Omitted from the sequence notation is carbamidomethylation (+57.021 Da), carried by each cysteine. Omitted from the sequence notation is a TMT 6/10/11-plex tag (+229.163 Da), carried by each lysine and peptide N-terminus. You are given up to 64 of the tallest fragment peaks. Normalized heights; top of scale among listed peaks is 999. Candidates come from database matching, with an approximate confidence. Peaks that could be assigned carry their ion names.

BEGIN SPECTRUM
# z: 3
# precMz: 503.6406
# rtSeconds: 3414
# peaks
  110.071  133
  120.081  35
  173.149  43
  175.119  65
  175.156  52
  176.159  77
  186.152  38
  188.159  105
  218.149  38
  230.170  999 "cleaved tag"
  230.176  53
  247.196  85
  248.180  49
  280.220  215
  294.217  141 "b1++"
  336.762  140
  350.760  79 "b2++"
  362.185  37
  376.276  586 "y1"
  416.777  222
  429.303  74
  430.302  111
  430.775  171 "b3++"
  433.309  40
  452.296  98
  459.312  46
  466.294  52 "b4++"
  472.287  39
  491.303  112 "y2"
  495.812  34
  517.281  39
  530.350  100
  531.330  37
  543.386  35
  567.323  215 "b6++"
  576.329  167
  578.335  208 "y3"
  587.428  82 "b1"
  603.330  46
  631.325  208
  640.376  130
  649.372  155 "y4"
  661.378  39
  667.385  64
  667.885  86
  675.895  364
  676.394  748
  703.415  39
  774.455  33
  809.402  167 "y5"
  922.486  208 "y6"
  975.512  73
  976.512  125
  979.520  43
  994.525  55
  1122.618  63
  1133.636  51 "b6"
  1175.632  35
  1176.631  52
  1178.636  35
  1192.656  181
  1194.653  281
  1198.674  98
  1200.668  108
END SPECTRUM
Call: KLCASDK, 0.99
Calculated monoisotopic mass: 1507.9001 Da
Precursor mass error: -0.1 ppm
Cleavages seen: 6 of 6
Protein match: Unconventional myosin-Id (MYO1D, A0A0B8RTG1)
Protein positions: 489-495
Organism: Sus scrofa
Observed mass: 1507.900 Da
Order not shown by the fragments: none

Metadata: Species sampled: Sus scrofa domesticus. Sample conditions: material: lung tissue; tmt mix: control and hydrogen sulfide inhalation lung samples; fraction: fraction 4. The proteins were cleaved with trypsin. Mass spectrometer: Orbitrap Fusion Lumos. Fragmentation method: HCD.